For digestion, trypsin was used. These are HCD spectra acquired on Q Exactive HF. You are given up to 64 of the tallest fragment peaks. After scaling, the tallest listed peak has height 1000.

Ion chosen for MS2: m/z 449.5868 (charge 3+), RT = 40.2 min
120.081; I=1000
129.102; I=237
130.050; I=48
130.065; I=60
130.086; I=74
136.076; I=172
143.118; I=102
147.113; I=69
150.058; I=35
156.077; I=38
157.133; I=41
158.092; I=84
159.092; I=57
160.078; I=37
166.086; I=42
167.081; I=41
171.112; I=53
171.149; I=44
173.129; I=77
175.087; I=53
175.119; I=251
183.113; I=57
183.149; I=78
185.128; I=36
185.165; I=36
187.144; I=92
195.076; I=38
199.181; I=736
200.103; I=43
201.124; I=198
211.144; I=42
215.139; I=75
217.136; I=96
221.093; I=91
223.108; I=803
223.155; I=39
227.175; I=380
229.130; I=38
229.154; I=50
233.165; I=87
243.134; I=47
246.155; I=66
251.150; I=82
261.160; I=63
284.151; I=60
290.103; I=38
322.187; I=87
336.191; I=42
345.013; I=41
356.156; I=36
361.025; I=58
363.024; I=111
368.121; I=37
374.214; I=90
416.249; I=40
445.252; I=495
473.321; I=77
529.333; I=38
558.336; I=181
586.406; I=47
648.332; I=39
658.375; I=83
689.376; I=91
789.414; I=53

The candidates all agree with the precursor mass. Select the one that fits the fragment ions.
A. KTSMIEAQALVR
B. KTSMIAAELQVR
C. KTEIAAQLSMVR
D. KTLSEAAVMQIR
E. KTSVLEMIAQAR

Choice E, KTSVLEMIAQAR. Count of matched b and y ions: 2 for A, 2 for B, 1 for C, 1 for D and 11 for E.

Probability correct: 0.99
Fragment assignments:
- 158.092: y1-NH3
- 159.092: b3++
- 175.119: y1
- 229.130: y2-NH3
- 246.155: y2
- 374.214: y3
- 416.249: b4
- 445.252: y4
- 529.333: b5
- 558.336: y5
- 658.375: b6
- 689.376: y6
- 789.414: b7